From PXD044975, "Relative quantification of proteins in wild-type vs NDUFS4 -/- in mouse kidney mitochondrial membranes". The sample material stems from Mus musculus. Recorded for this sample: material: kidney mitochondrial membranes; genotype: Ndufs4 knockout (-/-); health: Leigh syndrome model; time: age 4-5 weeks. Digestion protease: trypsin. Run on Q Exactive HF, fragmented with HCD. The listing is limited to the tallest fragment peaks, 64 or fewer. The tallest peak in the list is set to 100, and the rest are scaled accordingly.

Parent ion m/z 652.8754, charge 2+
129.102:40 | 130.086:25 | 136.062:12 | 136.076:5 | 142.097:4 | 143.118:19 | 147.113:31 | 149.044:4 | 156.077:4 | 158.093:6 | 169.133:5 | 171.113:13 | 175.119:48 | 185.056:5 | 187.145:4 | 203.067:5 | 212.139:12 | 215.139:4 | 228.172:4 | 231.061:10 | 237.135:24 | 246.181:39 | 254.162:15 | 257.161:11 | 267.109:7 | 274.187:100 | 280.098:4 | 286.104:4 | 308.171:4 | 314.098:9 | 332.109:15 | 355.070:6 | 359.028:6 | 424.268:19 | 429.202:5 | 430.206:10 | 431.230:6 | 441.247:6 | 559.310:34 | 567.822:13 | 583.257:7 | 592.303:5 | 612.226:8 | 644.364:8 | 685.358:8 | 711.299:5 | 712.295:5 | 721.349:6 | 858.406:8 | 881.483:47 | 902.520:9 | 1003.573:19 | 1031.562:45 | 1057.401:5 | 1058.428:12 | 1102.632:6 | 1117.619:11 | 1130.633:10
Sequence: VAPRPVGPQEVR
Chance of being right: 99%
Elemental formula: C57H97N19O16; Explained intensity: 54%; Cleavages seen: 6 of 11; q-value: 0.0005; Protein: Quinone oxidoreductase-like protein 2 (Cryzl2, Q3UNZ8); Specificity: one end was not made by the enzyme
Assigned peaks:
a2 143.118
y1-NH3 158.093
b2 171.113
y1 175.119
int PR 254.162
y2-NH3 257.161
y2 274.187
b4 424.268
y8++ 441.247
y10-NH3++ 559.310
y10++ 567.822
precursor-NH3++ 644.364
y6 685.358
y8 881.483
b9 902.520
a10 1003.573
b10 1031.562
a11 1102.632
y10-NH3 1117.619
b11 1130.633